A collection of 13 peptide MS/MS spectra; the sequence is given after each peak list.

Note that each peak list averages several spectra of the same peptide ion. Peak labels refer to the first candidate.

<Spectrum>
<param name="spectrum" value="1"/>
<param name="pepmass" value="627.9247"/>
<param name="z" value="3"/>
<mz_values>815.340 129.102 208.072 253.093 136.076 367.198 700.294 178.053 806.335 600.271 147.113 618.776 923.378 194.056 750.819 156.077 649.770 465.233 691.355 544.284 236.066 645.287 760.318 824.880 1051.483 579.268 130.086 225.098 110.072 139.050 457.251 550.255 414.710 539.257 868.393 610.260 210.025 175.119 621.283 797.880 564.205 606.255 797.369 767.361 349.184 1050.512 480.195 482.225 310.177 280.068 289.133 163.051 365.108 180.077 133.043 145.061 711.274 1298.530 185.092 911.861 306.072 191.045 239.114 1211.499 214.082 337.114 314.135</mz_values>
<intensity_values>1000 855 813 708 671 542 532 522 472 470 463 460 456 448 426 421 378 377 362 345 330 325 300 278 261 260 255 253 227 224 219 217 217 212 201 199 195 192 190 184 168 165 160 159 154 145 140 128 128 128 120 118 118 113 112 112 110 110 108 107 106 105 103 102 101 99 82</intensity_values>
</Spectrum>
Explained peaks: 815.340 (y13^2), 129.102 (y1-H2O), 253.093 (b2), 136.076 (immonium Y), 367.198 (y3), 700.294 (y11^2), 806.335 (y13-H2O^2), 147.113 (y1), 923.378 (y7), 750.819 (y12^2), 649.770 (y10^2), 236.066 (b2-NH3), 645.287 (y5), 760.318 (y6), 130.086 (y1-NH3), 225.098 (a2), 110.072 (immonium H), 606.255 (y9^2), 349.184 (y3-H2O), 480.195 (b8^2), 482.225 (y4), 310.177 (y2), 289.133 (internal C[Carbamidomethyl]K), 365.108 (b3-NH3), 133.043 (immonium C(cam)), 1298.530 (y10), 1211.499 (y9)
Match: HN[Deamidated]ETTSC[Carbamidomethyl]KYDYDGYK - 0.99
PTMs: deamidation on N2 and carbamidomethylation on C7
Formula: C80H112N20O31S
Order not fixed by the main ion series: H1-N2, C7-K8

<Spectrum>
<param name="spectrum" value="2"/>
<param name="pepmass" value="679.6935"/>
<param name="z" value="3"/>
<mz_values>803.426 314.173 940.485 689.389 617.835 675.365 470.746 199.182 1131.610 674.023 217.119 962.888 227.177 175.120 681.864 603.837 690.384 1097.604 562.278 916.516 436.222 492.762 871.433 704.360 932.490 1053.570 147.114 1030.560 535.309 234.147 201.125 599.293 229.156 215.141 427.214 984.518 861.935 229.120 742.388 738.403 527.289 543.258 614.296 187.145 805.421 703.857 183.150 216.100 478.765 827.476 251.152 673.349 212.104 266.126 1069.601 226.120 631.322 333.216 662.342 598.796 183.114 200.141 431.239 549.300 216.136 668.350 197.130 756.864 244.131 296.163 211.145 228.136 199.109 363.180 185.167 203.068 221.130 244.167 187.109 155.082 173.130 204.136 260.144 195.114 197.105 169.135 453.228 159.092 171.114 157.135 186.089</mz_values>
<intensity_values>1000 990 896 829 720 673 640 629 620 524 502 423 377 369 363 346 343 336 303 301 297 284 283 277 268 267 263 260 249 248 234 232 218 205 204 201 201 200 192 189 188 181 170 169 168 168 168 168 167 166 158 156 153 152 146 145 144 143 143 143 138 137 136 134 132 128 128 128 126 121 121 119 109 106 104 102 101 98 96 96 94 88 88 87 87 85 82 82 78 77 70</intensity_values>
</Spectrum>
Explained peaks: 803.426 (y6), 940.485 (y7), 617.835 (b11^2), 675.365 (y5), 470.746 (y7^2), 199.182 (internal IL-CO), 674.023 (precursor-NH3^3), 227.177 (internal IL), 175.120 (y1), 681.864 (b12^2), 1097.604 (b10), 562.278 (y4), 436.222 (b8^2), 492.762 (b9^2), 871.433 (b8), 1053.570 (y8), 427.214 (b8-H2O^2), 984.518 (b9), 742.388 (b7), 738.403 (b13^2), 527.289 (y8^2), 543.258 (b5), 614.296 (b6), 251.152 (internal LH), 673.349 (b12-NH3^2), 266.126 (internal HQ), 1069.601 (a10), 200.141 (internal AK), 431.239 (y3), 549.300 (b10^2), 197.105 (b2-NH3)
Match: GREAEAKEILHQLMQQR - 0.99
PTMs: none
Formula: C85H145N29O27S
Protein match: Soluble lytic murein transglycosylase (slt, P0AGC3)
Protein's organism: Escherichia coli
Order not fixed by the main ion series: G1-E5

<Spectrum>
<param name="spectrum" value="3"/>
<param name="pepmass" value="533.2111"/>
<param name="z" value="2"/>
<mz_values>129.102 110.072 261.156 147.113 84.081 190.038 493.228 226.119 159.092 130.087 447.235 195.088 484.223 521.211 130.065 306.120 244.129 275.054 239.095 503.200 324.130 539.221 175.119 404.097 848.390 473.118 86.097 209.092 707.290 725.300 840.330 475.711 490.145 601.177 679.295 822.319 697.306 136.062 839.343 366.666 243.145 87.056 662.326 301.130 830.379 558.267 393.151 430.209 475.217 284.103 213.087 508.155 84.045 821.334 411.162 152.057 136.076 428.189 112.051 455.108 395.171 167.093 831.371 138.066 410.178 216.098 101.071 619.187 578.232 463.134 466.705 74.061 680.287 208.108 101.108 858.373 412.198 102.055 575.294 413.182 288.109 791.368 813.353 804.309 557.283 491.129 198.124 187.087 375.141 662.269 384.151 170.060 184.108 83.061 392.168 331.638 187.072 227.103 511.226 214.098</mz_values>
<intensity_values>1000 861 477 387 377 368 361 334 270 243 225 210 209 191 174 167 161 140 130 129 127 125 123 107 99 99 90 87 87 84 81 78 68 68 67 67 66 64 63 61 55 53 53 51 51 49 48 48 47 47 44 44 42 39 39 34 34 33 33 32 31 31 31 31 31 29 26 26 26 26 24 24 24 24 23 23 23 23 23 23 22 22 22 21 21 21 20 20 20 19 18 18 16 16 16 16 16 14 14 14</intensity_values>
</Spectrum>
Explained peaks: 129.102 (y1-H2O), 110.072 (immonium H), 261.156 (y2), 147.113 (y1), 84.081 (immonium K-NH3), 190.038 (a1), 159.092 (immonium W), 130.087 (y1-NH3), 447.235 (y3), 484.223 (precursor-H3PO4^2), 244.129 (y2-NH3), 275.054 (b2), 404.097 (b3), 848.390 (y7), 473.118 (b4-H2O), 601.177 (b5-H2O), 243.145 (y2-H2O), 87.056 (immonium N), 662.326 (y5), 301.130 (internal WN), 830.379 (y7-H2O), 558.267 (y4-NH3), 430.209 (y3-NH3), 84.045 (immonium E-H2O), 831.371 (y7-NH3), 216.098 (internal SQ), 101.071 (immonium Q), 619.187 (b5), 463.134 (a4), 101.108 (immonium K), 102.055 (immonium E), 575.294 (y4), 791.368 (y6), 557.283 (y4-H2O), 491.129 (b4), 187.072 (internal GE)
Match: H[Phospho]GESQWNK - 0.99
PTMs: phosphorylation on H1
Formula: C42H61N14O17P
Protein match: 2,3-bisphosphoglycerate-dependent phosphoglycerate mutase (gpmA, P62707)
Protein's organism: Escherichia coli
Order not fixed by the main ion series: none

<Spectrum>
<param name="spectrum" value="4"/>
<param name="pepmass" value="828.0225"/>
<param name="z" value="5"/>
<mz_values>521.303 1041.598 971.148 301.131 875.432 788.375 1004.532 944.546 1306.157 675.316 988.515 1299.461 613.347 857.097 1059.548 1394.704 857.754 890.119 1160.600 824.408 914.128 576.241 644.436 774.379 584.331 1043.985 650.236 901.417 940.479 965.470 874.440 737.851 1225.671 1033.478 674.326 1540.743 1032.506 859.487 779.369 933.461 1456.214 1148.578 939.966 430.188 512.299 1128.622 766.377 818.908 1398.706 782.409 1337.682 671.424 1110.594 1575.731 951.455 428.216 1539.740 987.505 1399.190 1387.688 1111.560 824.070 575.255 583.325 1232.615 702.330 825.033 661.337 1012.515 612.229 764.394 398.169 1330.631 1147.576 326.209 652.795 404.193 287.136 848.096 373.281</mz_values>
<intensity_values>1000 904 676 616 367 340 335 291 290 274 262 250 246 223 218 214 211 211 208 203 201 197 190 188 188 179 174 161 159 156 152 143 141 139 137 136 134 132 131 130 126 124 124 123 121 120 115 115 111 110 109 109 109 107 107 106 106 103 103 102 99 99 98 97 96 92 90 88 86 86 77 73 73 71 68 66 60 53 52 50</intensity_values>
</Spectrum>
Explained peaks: 521.303 (y10^2), 1041.598 (y10), 971.148 (b26^3), 301.131 (b2), 788.375 (b13^2), 944.546 (y9), 613.347 (y12^2), 857.097 (b22^3), 890.119 (b23^3), 824.408 (b21^3 iso1), 644.436 (y6), 1043.985 (b18^2), 901.417 (b15^2), 737.851 (b12^2), 1225.671 (y12), 1032.506 (b28^3), 779.369 (b13-H2O^2), 1456.214 (b26^2), 430.188 (b3-H2O), 512.299 (y10-H2O^2), 1128.622 (y11), 1398.706 (b25^2), 1575.731 (b13), 1539.740 (b28-NH3^2), 1399.190 (b25^2 iso1), 824.070 (b21^3), 702.330 (b11^2), 398.169 (internal PDGQ), 652.795 (b10^2), 287.136 (internal QGT), 373.281 (y3)
Match: HYFGINWDRDVATPEVADIRNVVAGDPSPDGQGTLLIK - 0.99
PTMs: none
Formula: C184H283N51O58
Order not fixed by the main ion series: H1-Y2, F3-D10, P14-E15, V16-D18, I19-N21, A24-G25, D30-Q32, G33-L35, L36-K38

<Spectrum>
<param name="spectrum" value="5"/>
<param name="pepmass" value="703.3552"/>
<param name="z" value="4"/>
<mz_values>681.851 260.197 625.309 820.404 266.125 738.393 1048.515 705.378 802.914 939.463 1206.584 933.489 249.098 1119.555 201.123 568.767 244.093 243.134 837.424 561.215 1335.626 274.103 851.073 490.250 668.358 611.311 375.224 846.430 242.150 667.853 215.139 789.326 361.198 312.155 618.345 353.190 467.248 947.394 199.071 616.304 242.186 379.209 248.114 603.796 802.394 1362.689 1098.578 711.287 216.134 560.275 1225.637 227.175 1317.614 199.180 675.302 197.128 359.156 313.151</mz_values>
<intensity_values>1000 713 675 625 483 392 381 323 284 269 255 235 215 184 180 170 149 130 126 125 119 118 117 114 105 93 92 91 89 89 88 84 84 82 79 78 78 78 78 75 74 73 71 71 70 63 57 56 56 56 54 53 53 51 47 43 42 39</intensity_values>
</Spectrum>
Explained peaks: 681.851 (b12^2), 260.197 (y2), 625.309 (b11^2), 820.404 (y7), 266.125 (b2), 738.393 (b13^2), 1048.515 (y9), 705.378 (y6), 802.914 (b14^2), 939.463 (b17^2), 1206.584 (y11), 933.489 (y8), 249.098 (b2-NH3), 1119.555 (y10), 568.767 (b10^2), 243.134 (internal LE), 837.424 (b15-H2O^2), 1335.626 (y12), 274.103 (internal SAD), 851.073 (b23^3), 490.250 (y4), 375.224 (y3), 846.430 (b15^2), 242.150 (internal QL), 215.139 (internal TL), 361.198 (b3-H2O), 618.345 (y5), 353.190 (y6^2), 467.248 (y8^2), 242.186 (y2-H2O), 379.209 (b3), 248.114 (b2-H2O), 603.796 (y11^2), 802.394 (y7-H2O), 1362.689 (b12), 711.287 (b6), 216.134 (internal SK), 560.275 (y10^2), 227.175 (internal LL), 1317.614 (y12-H2O), 199.180 (internal LL-CO), 197.128 (internal TL-H2O), 359.156 (internal KDD)
Match: HQLC[Carbamidomethyl]GDRPATLLLESADIDSKDDLK - 0.99
PTMs: carbamidomethylation on C4
Formula: C118H196N34O43S
Protein match: Anthranilate synthase component 1 (trpE, P00895)
Protein's organism: Escherichia coli
Order not fixed by the main ion series: H1-Q2, C4-D6, R7-T10, L24-K25

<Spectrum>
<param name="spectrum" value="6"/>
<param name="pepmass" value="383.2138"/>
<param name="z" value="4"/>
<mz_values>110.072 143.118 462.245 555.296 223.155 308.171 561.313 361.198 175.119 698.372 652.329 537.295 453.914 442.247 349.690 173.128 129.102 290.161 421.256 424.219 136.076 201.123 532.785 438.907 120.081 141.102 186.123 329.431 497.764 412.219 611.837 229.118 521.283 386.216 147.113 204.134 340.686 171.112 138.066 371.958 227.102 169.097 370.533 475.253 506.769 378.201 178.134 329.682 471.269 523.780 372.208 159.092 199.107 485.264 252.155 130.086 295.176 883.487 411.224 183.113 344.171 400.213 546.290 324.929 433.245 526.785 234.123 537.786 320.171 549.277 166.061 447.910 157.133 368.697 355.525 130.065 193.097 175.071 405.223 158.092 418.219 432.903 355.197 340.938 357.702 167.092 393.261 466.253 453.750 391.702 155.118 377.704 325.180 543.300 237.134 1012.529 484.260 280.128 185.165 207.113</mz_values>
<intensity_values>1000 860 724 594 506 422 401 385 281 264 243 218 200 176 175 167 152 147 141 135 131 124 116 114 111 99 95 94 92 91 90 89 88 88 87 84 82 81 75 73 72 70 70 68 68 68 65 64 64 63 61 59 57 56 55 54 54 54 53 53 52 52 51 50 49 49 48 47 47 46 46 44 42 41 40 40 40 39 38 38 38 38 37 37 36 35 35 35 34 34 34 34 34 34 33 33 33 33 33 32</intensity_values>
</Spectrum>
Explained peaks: 110.072 (immonium H), 143.118 (a2), 555.296 (y9^2), 308.171 (b3), 453.914 (y11^3), 442.247 (y7^2), 290.161 (b3-H2O), 421.256 (b4), 611.837 (y10^2), 340.686 (y11^4), 171.112 (b2), 370.533 (y9^3), 506.769 (y8^2), 378.201 (y6^2), 159.092 (immonium W), 883.487 (y7), 400.213 (y3-H2O), 546.290 (y9-H2O^2), 433.245 (y7-H2O^2), 418.219 (y3), 355.197 (internal PEK), 340.938 (y11^4 iso1), 393.261 (a4), 543.300 (internal VTWR), 1012.529 (y8)
Match: GLHLPEKHVTWRG - 0.99
PTMs: none
Formula: C70H108N22O17
Protein match: Malate synthase A (aceB, P08997)
Protein's organism: Escherichia coli
Order not fixed by the main ion series: G1-L2, H8-T10, W11-G13

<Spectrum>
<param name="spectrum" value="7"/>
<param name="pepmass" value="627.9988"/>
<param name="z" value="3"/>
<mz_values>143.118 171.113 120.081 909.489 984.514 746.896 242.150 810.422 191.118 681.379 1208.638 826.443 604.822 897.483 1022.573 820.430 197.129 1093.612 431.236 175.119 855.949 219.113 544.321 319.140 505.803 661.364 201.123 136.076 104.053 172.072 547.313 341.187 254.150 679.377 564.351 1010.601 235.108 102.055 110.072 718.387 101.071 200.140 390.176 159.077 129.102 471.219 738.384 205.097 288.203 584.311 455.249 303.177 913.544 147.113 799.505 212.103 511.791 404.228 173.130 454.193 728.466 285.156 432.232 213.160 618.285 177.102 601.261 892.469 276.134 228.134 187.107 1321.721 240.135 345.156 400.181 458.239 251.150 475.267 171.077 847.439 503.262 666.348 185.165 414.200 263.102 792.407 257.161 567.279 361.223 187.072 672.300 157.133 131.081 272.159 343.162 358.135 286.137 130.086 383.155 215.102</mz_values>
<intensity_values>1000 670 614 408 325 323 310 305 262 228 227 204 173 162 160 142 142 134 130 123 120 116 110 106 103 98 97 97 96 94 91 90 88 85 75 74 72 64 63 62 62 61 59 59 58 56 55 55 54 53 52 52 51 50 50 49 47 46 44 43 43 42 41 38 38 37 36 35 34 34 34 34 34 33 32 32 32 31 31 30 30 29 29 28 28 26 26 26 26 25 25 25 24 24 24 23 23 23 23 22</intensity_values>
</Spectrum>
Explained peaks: 143.118 (a2), 171.113 (b2), 120.081 (immonium F), 909.489 (y7), 242.150 (b3), 810.422 (y6), 191.118 (internal AF-CO), 681.379 (y5), 1208.638 (y10), 604.822 (y10^2), 1022.573 (y8), 1093.612 (y9), 431.236 (y3), 175.119 (y1), 219.113 (internal AF), 544.321 (y4), 661.364 (y11^2), 547.313 (y9^2), 102.055 (immonium E), 110.072 (immonium H), 101.071 (immonium Q), 159.077 (internal DA-CO), 738.384 (y13-H2O^2), 205.097 (internal FG), 455.249 (y7^2), 303.177 (y2), 511.791 (y8^2), 432.232 (y3 iso1), 213.160 (internal IV), 177.102 (internal FG-CO), 892.469 (y7-NH3), 276.134 (internal AFG), 1321.721 (y11), 251.150 (internal HI), 847.439 (y15-H2O^2), 185.165 (internal IV-CO), 792.407 (y6-H2O), 187.072 (internal DA), 286.137 (internal GN[Deamidated]I)
Match: GIAFGN[Deamidated]IDAIVEHIQQR - 0.99
PTMs: deamidation on N6
Formula: C83H132N24O26
Protein match: Probable ketoamine kinase YniA (yniA, P77739)
Protein's organism: Escherichia coli
Order not fixed by the main ion series: G1-I2, F4-N6

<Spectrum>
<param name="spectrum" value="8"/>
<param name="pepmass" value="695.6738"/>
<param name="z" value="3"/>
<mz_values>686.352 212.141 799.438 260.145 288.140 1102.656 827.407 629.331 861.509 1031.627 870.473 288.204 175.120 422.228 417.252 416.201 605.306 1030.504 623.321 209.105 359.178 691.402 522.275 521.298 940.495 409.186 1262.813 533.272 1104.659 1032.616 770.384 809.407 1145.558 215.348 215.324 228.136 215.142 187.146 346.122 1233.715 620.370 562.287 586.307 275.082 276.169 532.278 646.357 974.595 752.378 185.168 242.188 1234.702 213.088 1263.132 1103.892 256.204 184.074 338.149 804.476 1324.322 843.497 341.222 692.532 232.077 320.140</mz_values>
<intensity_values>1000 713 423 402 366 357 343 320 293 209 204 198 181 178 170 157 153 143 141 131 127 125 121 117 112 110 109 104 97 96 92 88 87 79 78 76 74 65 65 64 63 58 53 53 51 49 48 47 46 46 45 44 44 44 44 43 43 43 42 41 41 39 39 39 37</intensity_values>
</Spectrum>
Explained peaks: 686.352 (y6), 799.438 (y7), 827.407 (b8), 629.331 (y5), 870.473 (y8), 288.204 (y2), 175.120 (y1), 417.252 (y3), 605.306 (b6-H2O), 1030.504 (y9), 623.321 (b6), 209.105 (b2), 522.275 (b5), 940.495 (b9), 409.186 (b4), 770.384 (b7), 809.407 (b8-H2O), 215.142 (internal LT), 187.146 (internal LT-CO), 532.278 (y4), 752.378 (b7-H2O), 213.088 (internal PD), 338.149 (b3), 232.077 (internal C[Carbamidomethyl]A), 320.140 (b3-H2O)
Match: HAEALTFGLN[Deamidated]C[Carbamidomethyl]ALGPDELR - 0.99
PTMs: deamidation on N10 and carbamidomethylation on C11
Formula: C90H141N25O30S
Protein match: Methionine synthase (metH, P13009)
Protein's organism: Escherichia coli
Order not fixed by the main ion series: H1-A2

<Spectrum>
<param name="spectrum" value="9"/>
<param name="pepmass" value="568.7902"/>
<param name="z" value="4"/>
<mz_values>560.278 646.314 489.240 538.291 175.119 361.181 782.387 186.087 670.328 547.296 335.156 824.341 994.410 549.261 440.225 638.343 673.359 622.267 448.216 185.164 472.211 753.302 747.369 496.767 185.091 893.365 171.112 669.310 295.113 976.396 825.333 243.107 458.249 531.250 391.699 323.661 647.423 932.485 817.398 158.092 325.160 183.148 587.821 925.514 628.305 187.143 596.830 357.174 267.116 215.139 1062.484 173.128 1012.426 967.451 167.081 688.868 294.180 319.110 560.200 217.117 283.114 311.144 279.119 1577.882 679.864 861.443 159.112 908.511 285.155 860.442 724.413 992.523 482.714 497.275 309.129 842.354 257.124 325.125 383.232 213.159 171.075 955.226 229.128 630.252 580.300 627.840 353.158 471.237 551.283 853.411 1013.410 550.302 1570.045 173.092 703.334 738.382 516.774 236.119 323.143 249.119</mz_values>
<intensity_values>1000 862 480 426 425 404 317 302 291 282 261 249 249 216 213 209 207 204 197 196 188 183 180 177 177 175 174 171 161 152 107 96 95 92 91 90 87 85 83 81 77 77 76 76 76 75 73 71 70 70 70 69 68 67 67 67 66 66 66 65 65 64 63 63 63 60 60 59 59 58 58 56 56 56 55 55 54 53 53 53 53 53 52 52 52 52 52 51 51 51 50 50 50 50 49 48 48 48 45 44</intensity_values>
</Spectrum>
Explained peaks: 646.314 (y6), 489.240 (internal YPDL), 538.291 (b9-H2O^2), 175.119 (y1), 782.387 (b6), 547.296 (b9^2), 335.156 (b5^2), 549.261 (y5), 440.225 (b7^2), 638.343 (b11-H2O^2), 448.216 (y4), 747.369 (y7), 496.767 (b8^2), 669.310 (b5), 531.250 (y5-H2O), 391.699 (b6^2), 323.661 (y6^2), 932.485 (b17-H2O^2), 158.092 (y1-NH3), 587.821 (b10-H2O^2), 628.305 (y6-H2O), 596.830 (b10^2), 357.174 (internal TPTG), 1062.484 (y10-H2O), 688.868 (b12-H2O^2), 861.443 (b7-H2O), 992.523 (b8), 497.275 (b8^2 iso1)
Match: HRYPDLPITVTTMTPTGSER - 0.99
PTMs: none
Formula: C98H158N28O32S
Protein match: 3-deoxy-D-manno-octulosonic acid transferase (waaA, P0AC75)
Protein's organism: Escherichia coli
Order not fixed by the main ion series: H1-D5, T11-M13, G17-E19

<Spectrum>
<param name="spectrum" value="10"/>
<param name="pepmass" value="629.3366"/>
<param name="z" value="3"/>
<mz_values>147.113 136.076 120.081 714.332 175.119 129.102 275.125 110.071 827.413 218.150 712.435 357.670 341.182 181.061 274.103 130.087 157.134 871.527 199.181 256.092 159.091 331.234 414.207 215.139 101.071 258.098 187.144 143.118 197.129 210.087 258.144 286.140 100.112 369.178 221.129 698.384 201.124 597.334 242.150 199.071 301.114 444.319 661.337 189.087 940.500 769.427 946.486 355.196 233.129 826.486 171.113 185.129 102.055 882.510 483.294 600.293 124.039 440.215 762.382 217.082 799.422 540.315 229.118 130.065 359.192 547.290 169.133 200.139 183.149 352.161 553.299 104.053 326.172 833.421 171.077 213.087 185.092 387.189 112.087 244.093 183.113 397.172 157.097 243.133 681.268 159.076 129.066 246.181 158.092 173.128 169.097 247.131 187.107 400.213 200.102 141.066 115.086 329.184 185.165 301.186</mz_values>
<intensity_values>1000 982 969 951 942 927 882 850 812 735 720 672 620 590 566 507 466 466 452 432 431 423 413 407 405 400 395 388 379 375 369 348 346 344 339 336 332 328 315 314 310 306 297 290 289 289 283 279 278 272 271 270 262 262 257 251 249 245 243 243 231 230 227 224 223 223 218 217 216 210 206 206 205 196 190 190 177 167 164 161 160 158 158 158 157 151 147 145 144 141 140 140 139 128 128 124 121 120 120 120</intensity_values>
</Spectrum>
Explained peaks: 147.113 (y1), 714.332 (b6), 129.102 (y1-H2O), 275.125 (b2), 110.071 (immonium H), 827.413 (b7), 357.670 (b6^2), 130.087 (y1-NH3), 414.207 (b7^2), 698.384 (y8-CH4SO), 597.334 (y7-CH4SO), 661.337 (y7), 940.500 (b8), 769.427 (y9-CH4SO), 882.510 (y10-CH4SO), 483.294 (y5-CH4SO), 600.293 (b5), 440.215 (internal PDIN), 762.382 (y8), 799.422 (a7), 540.315 (y6-CH4SO), 547.290 (y5), 553.299 (internal PDINL), 104.053 (immonium M), 326.172 (internal PDI), 833.421 (y9), 246.181 (y2), 247.131 (a2)
Match: HHPDINLILATGGPGM[Oxidation]VK - 0.99
PTMs: oxidation on M16
Formula: C83H136N24O24S
Protein match: Bifunctional aldehyde-alcohol dehydrogenase AdhE (adhE, P0A9Q7)
Protein's organism: Escherichia coli
Order not fixed by the main ion series: P3-I5, P14-M16

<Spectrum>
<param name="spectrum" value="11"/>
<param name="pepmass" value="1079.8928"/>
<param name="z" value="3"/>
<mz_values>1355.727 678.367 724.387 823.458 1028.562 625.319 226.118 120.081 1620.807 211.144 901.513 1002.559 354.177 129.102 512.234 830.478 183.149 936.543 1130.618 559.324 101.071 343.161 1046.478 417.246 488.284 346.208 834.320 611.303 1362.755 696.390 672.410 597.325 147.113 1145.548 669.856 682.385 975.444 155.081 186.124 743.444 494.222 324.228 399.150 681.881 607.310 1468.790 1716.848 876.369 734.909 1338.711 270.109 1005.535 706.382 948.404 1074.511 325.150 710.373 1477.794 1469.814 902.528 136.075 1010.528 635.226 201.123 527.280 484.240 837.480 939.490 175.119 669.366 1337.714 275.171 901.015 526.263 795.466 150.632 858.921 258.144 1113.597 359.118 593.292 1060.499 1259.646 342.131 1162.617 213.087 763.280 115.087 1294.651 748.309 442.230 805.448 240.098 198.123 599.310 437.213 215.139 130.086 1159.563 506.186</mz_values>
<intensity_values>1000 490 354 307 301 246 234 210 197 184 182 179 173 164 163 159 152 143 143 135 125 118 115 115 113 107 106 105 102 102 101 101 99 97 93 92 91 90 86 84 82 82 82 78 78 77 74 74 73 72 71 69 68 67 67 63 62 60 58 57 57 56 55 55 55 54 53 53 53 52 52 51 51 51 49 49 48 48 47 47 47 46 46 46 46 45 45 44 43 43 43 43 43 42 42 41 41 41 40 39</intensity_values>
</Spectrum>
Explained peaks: 1355.727 (y14), 678.367 (y14^2), 724.387 (b7), 823.458 (b8), 625.319 (b6), 226.118 (internal PQ), 120.081 (immonium F), 211.144 (internal LP), 901.513 (y10), 1002.559 (y11), 354.177 (internal PQQ), 129.102 (y1-H2O), 512.234 (b5), 830.478 (y9), 183.149 (internal LP-CO), 936.543 (b9), 1130.618 (y12), 559.324 (y6), 101.071 (immonium Q), 417.246 (y4), 488.284 (y5), 346.208 (y3), 696.390 (a7), 672.410 (y7), 597.325 (a6), 147.113 (y1), 669.856 (y14-NH3^2), 155.081 (b2), 743.444 (y8), 494.222 (b5-H2O), 399.150 (b4), 607.310 (b6-H2O), 734.909 (y15^2), 1338.711 (y14-NH3), 270.109 (b3), 706.382 (b7-H2O), 902.528 (y10 iso1), 484.240 (a5), 669.366 (y14-H2O^2), 1337.714 (y14-H2O), 275.171 (y2), 526.263 (internal PQQTA), 795.466 (a8), 258.144 (y2-NH3), 1113.597 (y12-NH3), 359.118 (internal DDQ), 342.131 (internal PDE), 213.087 (internal PD), 1294.651 (b12), 442.230 (internal EQAL), 805.448 (b8-H2O), 198.123 (internal PQ-CO), 130.086 (y1-NH3), 506.186 (internal DDQF)
Match: GPDELIVVIDDQFEQALPQQTASALAAAAQK - 0.99
PTMs: none
Formula: C142H229N37O49
Protein match: Protein FixA (fixA, P60566)
Protein's organism: Escherichia coli
Order not fixed by the main ion series: G1-P2, D10-Q12, F13-A16, P18-Q19

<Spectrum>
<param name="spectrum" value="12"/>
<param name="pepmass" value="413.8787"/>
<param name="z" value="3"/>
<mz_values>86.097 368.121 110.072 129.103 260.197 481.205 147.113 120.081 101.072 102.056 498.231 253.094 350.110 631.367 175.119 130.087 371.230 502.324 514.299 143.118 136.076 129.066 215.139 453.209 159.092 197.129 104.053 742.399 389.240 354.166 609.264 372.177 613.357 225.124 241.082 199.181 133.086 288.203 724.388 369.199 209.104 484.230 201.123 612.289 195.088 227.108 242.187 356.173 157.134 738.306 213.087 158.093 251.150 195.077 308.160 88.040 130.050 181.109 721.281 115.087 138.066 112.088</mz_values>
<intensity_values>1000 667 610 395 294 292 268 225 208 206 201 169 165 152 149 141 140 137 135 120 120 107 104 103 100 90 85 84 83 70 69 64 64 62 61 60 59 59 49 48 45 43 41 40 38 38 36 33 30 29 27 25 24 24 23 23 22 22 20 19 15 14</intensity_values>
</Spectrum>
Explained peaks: 86.097 (immonium L/I), 368.121 (b3), 110.072 (immonium H), 129.103 (y1-H2O), 260.197 (y2), 481.205 (b4), 147.113 (y1), 101.072 (immonium Q), 102.056 (immonium E), 253.094 (b2), 350.110 (b3-H2O), 631.367 (y5), 130.087 (y1-NH3), 371.230 (y3-H2O), 502.324 (y4), 453.209 (a4), 742.399 (y6-NH3), 389.240 (y3), 354.166 (internal ELE-H2O), 609.264 (b5), 372.177 (internal ELE), 613.357 (y5-H2O), 242.187 (y2-H2O), 738.306 (b6), 88.040 (immonium D), 721.281 (b6-NH3)
Match: HDDLQELELK - 0.99
PTMs: none
Formula: C53H86N14O20
Protein match: 3-demethoxyubiquinol 3-hydroxylase (ubiF, P75728)
Protein's organism: Escherichia coli
Order not fixed by the main ion series: H1-D2

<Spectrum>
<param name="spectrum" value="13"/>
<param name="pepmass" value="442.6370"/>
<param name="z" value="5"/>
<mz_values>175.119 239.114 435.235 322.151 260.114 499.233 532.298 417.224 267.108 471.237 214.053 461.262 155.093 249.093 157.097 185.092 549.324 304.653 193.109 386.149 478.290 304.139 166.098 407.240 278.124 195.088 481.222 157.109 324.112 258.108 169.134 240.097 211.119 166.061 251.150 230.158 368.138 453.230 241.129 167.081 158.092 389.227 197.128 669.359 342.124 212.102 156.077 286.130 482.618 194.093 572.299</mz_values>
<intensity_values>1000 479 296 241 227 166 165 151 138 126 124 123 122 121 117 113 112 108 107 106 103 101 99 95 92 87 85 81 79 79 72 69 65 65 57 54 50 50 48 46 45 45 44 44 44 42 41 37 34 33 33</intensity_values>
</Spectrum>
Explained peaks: 175.119 (y1), 239.114 (b2), 435.235 (b4-CH4SO), 322.151 (b3-CH4SO), 499.233 (b4), 532.298 (y4-NH3), 267.108 (internal HE), 471.237 (a4), 461.262 (y3-NH3), 249.093 (internal TM[Oxidation]), 549.324 (y4), 386.149 (b3), 478.290 (y3), 481.222 (b4-H2O), 157.109 (y1-H2O), 258.108 (internal EQ), 240.097 (internal EQ-H2O), 211.119 (a2), 251.150 (internal IH), 368.138 (b3-H2O), 158.092 (y1-NH3), 669.359 (y5-NH3), 572.299 (b5-CH4SO)
Match: HTM[Oxidation]IHEQITRLFHAFRR - 0.90
PTMs: oxidation on M3
Formula: C98H153N33O24S
Protein match: Citrate synthase (gltA, P0ABH7)
Protein's organism: Escherichia coli
Order not fixed by the main ion series: H1-T2, H5-H13, F15-R16

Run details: The sample material stems from Escherichia coli. The spectra were recorded with HCD fragmentation.